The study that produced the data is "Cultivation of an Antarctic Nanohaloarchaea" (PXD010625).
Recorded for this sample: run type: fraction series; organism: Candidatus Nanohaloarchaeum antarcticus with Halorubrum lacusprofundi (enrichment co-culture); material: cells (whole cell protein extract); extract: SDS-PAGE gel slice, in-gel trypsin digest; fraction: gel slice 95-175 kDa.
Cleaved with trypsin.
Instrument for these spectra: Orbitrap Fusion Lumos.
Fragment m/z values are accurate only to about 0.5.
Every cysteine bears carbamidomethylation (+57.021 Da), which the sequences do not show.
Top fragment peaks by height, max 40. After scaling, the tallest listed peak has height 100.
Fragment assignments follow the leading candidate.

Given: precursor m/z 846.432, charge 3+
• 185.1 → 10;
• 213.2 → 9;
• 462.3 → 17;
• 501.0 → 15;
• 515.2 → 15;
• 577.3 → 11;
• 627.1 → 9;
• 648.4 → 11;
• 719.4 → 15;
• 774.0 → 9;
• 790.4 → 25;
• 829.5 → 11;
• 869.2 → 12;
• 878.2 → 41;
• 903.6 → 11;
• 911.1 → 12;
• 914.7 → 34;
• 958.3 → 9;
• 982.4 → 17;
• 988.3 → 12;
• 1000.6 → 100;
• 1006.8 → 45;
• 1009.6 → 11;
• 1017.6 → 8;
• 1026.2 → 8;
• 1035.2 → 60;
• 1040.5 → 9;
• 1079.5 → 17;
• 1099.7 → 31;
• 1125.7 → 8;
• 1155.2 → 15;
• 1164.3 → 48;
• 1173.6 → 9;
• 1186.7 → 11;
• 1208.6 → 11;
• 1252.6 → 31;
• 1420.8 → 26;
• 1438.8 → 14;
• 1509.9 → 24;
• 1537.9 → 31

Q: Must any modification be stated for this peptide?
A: No, nothing to report.

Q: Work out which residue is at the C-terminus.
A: Arginine [R].

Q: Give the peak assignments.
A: 462.3: y4, 577.3: y5, 648.4: y6, 719.4: y7, 790.4: y8, 903.6: y9, 1000.6: y10, 501.0: y10^2, 1099.7: y11, 1186.7: y12, 213.2: b2, 1009.6: b9, 1252.6: b12, 627.1: b12^2, 1438.8: b14, 1537.9: b15, 1420.8: b14-H2O

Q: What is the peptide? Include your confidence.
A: LVEPARLDDAGDVSVPLAAADGETR
Confidence: firm

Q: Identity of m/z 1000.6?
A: The ion y10 accounts for m/z 1000.6: the last 10 residues (PLAAADGETR), charge 1+.

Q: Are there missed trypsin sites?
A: It contains 1, located after R6.

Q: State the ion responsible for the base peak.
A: Peak m/z 1000.6 -> y10: the last 10 residues (PLAAADGETR), charge 1+.